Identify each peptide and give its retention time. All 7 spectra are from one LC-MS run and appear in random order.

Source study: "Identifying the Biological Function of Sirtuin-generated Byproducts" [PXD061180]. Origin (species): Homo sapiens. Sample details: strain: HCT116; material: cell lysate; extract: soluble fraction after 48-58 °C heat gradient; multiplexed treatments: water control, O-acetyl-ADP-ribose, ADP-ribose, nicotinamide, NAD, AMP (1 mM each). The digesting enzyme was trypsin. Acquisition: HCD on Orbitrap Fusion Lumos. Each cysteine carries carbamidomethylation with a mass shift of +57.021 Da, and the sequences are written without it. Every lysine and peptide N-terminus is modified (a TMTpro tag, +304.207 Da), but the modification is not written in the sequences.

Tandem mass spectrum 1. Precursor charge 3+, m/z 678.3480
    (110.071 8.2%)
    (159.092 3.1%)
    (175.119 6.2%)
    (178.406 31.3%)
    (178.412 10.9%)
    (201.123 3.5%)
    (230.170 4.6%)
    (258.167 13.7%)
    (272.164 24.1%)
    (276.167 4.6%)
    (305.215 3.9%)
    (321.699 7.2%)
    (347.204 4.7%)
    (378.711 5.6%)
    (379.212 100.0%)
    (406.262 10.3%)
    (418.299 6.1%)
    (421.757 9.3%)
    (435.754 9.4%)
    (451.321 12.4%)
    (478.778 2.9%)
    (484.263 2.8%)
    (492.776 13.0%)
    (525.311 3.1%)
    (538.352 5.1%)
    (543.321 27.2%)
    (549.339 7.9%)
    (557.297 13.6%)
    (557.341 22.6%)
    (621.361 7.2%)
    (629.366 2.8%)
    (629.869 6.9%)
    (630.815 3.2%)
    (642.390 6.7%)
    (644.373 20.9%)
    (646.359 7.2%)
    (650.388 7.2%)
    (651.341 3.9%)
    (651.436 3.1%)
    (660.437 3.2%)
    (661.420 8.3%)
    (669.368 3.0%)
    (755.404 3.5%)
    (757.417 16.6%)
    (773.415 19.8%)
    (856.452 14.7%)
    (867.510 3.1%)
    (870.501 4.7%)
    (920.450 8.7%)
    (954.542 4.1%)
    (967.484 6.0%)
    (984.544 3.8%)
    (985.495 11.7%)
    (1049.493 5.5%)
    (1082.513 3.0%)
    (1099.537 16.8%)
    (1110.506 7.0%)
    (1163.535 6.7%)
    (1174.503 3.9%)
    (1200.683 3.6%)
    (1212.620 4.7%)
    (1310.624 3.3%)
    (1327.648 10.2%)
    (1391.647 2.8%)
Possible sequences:
1. THVDINEM[+15.9949]ESPLATR (confidence 0.99)
Fragment assignments: 175.119 -> y1; 276.167 -> y2; 347.204 -> y3; 557.341 -> y5; 644.373 -> y6; 773.415 -> y7; 920.450 -> y8; 1049.493 -> y9; 1163.535 -> y10; 1391.647 -> y12; 406.262 -> b1; 543.321 -> b2; 272.164 -> b2^2+; 642.390 -> b3; 321.699 -> b3^2+; 757.417 -> b4; 379.212 -> b4^2+; 870.501 -> b5; 435.754 -> b5^2+; 984.544 -> b6; 492.776 -> b6^2+; 557.297 -> b7^2+; 630.815 -> b8^2+; 755.404 -> y7-H2O; 856.452 -> y8-CH4SO; 985.495 -> y9-CH4SO; 1099.537 -> y10-CH4SO; 1212.620 -> y11-CH4SO; 1327.648 -> y12-CH4SO; 525.311 -> b2-H2O; 484.263 -> b6-NH3^2+; 110.071 -> imm. H; 305.215 -> intact tag
RT (min): 19.7

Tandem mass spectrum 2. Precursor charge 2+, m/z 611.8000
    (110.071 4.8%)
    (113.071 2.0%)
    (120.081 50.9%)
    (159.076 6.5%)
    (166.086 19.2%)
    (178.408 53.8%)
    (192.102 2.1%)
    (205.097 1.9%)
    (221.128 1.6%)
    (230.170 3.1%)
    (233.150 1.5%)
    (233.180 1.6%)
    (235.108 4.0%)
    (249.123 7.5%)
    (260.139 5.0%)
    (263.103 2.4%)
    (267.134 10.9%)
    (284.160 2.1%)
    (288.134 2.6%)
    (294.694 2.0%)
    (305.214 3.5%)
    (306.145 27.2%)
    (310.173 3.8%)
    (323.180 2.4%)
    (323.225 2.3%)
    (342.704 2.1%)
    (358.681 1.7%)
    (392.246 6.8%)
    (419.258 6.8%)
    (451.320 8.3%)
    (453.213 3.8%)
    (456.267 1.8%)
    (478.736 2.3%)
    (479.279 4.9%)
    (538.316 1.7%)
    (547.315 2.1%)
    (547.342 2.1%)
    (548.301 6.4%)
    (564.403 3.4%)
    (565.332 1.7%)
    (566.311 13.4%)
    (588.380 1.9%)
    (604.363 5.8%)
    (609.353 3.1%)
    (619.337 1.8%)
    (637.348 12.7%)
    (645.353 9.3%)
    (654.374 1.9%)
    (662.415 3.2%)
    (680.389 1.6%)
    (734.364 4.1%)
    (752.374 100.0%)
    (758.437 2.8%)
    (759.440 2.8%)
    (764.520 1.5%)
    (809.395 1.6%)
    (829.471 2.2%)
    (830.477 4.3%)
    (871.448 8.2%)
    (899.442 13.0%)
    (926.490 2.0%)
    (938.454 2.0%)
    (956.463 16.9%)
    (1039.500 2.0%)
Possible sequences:
1. SSSADFGTF (confidence 0.99)
Fragment assignments: 166.086 -> y1; 267.134 -> y2; 392.246 -> b1; 479.279 -> b2; 566.311 -> b3; 637.348 -> b4; 752.374 -> b5; 899.442 -> b6; 956.463 -> b7; 249.123 -> y2-H2O; 306.145 -> y3-H2O; 453.213 -> y4-H2O; 548.301 -> b3-H2O; 619.337 -> b4-H2O; 734.364 -> b5-H2O; 938.454 -> b7-H2O; 1039.500 -> b8-H2O; 538.316 -> a3; 609.353 -> a4; 871.448 -> a6; 159.076 -> int(SA); 205.097 -> int(FG); 235.108 -> int(DF-CO); 263.103 -> int(DF); 120.081 -> imm. F; 305.214 -> intact tag
RT (min): 36.6

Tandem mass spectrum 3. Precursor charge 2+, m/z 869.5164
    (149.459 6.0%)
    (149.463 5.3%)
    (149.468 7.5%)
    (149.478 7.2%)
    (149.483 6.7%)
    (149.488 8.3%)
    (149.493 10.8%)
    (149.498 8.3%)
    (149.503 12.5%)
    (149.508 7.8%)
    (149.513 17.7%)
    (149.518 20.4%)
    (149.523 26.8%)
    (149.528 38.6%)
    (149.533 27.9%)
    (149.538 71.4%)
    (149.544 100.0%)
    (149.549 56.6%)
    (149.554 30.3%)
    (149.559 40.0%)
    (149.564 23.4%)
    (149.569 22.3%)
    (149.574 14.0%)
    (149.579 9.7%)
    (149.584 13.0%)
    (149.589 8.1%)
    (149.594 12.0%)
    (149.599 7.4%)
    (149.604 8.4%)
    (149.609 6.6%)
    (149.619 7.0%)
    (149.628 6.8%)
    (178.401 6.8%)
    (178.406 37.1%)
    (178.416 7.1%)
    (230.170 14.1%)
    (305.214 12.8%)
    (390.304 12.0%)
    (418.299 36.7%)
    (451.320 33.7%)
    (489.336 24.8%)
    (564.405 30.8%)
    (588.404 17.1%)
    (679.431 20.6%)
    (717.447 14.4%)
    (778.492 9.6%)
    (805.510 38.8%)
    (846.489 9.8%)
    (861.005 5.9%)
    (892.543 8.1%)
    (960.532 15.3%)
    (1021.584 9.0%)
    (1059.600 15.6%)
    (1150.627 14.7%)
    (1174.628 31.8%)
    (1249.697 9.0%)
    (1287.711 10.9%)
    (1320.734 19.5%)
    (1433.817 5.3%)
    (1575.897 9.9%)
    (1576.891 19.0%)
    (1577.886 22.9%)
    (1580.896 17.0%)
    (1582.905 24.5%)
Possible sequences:
1. IAVEENVDLK (confidence 0.99)
Fragment assignments: 451.320 -> y1; 564.405 -> y2; 679.431 -> y3; 778.492 -> y4; 892.543 -> y5; 1021.584 -> y6; 1150.627 -> y7; 1249.697 -> y8; 1320.734 -> y9; 418.299 -> b1; 489.336 -> b2; 588.404 -> b3; 717.447 -> b4; 846.489 -> b5; 960.532 -> b6; 1059.600 -> b7; 1174.628 -> b8; 1287.711 -> b9; 390.304 -> a1; 861.005 -> precursor-NH3^2+; 305.214 -> intact tag
RT (min): 46.3

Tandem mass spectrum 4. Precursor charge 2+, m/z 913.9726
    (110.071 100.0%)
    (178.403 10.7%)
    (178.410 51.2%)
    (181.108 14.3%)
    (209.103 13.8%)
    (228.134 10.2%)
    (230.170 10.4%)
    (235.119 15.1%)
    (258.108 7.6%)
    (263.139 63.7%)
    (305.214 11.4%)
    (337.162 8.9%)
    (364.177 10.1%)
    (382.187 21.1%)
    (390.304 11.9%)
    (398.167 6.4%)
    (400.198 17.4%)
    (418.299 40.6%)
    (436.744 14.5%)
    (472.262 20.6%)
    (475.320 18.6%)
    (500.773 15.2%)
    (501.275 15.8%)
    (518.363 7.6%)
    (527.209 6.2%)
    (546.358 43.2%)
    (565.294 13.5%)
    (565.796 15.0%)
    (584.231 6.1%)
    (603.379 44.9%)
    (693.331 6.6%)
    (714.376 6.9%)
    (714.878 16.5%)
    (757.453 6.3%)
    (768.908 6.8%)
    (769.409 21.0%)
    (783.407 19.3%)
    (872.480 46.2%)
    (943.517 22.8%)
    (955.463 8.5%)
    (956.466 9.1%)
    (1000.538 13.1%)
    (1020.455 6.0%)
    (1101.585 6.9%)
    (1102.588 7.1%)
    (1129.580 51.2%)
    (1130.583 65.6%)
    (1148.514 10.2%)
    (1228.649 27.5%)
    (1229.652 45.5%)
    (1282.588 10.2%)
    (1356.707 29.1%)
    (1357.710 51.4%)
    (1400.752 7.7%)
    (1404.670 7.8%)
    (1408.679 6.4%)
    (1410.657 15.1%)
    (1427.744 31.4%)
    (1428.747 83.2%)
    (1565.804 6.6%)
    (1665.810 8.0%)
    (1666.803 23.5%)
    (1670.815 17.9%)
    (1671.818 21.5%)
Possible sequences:
1. LGAGPGDAGEVQAHPF (confidence 0.99)
Fragment assignments: 263.139 -> y2; 400.198 -> y3; 955.463 -> y9; 418.299 -> b1; 475.320 -> b2; 546.358 -> b3; 603.379 -> b4; 757.453 -> b6; 872.480 -> b7; 943.517 -> b8; 1000.538 -> b9; 1129.580 -> b10; 1228.649 -> b11; 1356.707 -> b12; 1427.744 -> b13; 382.187 -> y3-H2O; 390.304 -> a1; 518.363 -> a3; 1101.585 -> a10; 181.108 -> int(AH-CO); 209.103 -> int(AH); 228.134 -> int(VQ); 235.119 -> int(HP); 258.108 -> int(AGE); 337.162 -> int(QAH); 398.167 -> int(PGDAG); 527.209 -> int(PGDAGE); 110.071 -> imm. H; 305.214 -> intact tag; 956.466 -> y9 iso1; 1102.588 -> a10 iso1; 1130.583 -> b10 iso1
RT (min): 36.4

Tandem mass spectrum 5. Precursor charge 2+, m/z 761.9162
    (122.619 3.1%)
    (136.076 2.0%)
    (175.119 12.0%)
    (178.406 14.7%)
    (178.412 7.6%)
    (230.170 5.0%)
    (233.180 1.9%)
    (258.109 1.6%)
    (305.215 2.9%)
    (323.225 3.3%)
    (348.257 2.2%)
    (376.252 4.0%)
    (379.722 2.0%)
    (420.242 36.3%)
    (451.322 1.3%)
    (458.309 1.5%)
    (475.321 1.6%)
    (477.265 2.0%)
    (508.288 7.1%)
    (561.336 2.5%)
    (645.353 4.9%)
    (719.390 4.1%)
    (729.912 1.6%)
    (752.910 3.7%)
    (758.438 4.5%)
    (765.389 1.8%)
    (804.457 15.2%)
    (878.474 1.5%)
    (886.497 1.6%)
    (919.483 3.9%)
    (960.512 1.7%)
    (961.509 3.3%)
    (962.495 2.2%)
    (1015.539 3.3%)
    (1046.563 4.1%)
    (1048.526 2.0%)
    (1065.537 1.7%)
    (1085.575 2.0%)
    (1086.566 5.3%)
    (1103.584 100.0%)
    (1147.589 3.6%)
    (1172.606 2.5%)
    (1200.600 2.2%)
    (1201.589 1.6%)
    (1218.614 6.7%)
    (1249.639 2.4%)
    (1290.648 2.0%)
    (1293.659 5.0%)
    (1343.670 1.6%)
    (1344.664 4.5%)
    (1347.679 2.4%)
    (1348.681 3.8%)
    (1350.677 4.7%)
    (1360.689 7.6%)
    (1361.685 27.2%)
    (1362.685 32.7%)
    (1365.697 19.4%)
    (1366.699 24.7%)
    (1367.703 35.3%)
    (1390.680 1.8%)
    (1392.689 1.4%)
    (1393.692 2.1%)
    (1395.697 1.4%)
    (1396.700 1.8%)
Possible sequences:
1. N[+0.9840]GPALQEAYVR (confidence 0.99)
Fragment assignments: 175.119 -> y1; 508.288 -> y4; 765.389 -> y6; 878.474 -> y7; 1046.563 -> y9; 1103.584 -> y10; 420.242 -> b1; 477.265 -> b2; 645.353 -> b4; 758.438 -> b5; 886.497 -> b6; 1015.539 -> b7; 1086.566 -> b8; 1249.639 -> b9; 1085.575 -> y10-H2O; 752.910 -> precursor-H2O^2+; 258.109 -> int(QE); 136.076 -> imm. Y; 305.215 -> intact tag
RT (min): 21.4

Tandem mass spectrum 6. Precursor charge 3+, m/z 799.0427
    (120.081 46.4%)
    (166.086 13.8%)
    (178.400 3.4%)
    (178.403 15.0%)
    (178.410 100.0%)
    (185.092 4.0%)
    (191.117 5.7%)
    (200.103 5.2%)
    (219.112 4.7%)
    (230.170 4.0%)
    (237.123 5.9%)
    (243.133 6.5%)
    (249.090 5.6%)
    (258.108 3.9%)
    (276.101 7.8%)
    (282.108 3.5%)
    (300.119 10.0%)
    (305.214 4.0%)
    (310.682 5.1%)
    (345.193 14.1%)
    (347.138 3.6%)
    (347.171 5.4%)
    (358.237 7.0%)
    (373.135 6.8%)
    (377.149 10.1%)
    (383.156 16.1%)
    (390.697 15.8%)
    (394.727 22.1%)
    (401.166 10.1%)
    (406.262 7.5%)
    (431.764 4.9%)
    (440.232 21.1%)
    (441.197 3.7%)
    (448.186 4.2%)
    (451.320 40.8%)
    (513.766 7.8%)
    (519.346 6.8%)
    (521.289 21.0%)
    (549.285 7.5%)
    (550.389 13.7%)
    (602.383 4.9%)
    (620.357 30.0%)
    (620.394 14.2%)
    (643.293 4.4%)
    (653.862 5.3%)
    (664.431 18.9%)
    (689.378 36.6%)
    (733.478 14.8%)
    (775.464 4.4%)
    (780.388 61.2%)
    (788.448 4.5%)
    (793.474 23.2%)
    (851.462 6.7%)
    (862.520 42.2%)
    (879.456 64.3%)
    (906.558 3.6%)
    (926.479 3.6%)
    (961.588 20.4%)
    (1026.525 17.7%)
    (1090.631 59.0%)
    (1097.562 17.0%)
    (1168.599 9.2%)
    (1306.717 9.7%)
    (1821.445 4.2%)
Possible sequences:
1. TDVCVFAAQEDLETM[+15.9949]QAF (confidence 0.99)
Fragment assignments: 166.086 -> y1; 237.123 -> y2; 406.262 -> b1; 521.289 -> b2; 620.357 -> b3; 780.388 -> b4; 879.456 -> b5; 1026.525 -> b6; 1097.562 -> b7; 1168.599 -> b8; 219.112 -> y2-H2O; 347.171 -> y3-H2O; 851.462 -> a5; 347.138 -> int(M[+15.9949]QA); 373.135 -> int(QED); 377.149 -> int(TM[+15.9949]Q); 448.186 -> int(TM[+15.9949]QA); 120.081 -> imm. F; 305.214 -> intact tag
RT (min): 80.0

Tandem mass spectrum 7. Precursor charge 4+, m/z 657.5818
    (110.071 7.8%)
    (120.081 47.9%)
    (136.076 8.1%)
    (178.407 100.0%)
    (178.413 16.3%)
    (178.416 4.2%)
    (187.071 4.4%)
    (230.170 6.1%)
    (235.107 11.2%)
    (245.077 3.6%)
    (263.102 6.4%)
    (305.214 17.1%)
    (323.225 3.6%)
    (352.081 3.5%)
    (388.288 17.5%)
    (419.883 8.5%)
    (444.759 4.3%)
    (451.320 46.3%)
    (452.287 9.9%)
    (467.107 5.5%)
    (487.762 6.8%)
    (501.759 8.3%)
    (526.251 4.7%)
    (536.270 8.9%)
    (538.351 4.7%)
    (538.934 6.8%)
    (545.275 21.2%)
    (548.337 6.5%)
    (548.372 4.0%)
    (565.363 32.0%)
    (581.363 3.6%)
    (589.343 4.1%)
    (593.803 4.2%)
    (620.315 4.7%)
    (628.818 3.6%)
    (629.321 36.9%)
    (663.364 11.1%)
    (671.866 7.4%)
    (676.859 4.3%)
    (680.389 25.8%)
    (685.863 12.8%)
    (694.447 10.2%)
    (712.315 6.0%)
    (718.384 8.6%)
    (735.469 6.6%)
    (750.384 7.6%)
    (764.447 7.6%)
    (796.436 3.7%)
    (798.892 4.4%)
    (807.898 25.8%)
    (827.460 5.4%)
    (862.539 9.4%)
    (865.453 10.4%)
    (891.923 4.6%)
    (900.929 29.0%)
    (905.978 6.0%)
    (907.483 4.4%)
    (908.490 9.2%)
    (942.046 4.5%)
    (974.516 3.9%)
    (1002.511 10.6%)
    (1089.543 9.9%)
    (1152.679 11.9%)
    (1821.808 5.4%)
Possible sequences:
1. FHEFHSPALEDADFDNK (confidence 0.99)
Fragment assignments: 451.320 -> y1; 565.363 -> y2; 680.389 -> y3; 827.460 -> y4; 452.287 -> b1; 589.343 -> b2; 718.384 -> b3; 865.453 -> b4; 1002.511 -> b5; 501.759 -> b5^2+; 1089.543 -> b6; 545.275 -> b6^2+; 593.803 -> b7^2+; 629.321 -> b8^2+; 419.883 -> b8^3+; 685.863 -> b9^2+; 750.384 -> b10^2+; 807.898 -> b11^2+; 538.934 -> b11^3+; 900.929 -> b13^2+; 548.337 -> y2-NH3; 663.364 -> y3-NH3; 536.270 -> b6-H2O^2+; 620.315 -> b8-H2O^2+; 676.859 -> b9-H2O^2+; 798.892 -> b11-H2O^2+; 891.923 -> b13-H2O^2+; 974.516 -> a5; 187.071 -> int(DA); 235.107 -> int(DF-CO); 245.077 -> int(ED); 263.102 -> int(DF); 526.251 -> int(PALED); 110.071 -> imm. H; 120.081 -> imm. F; 305.214 -> intact tag
RT (min): 41.1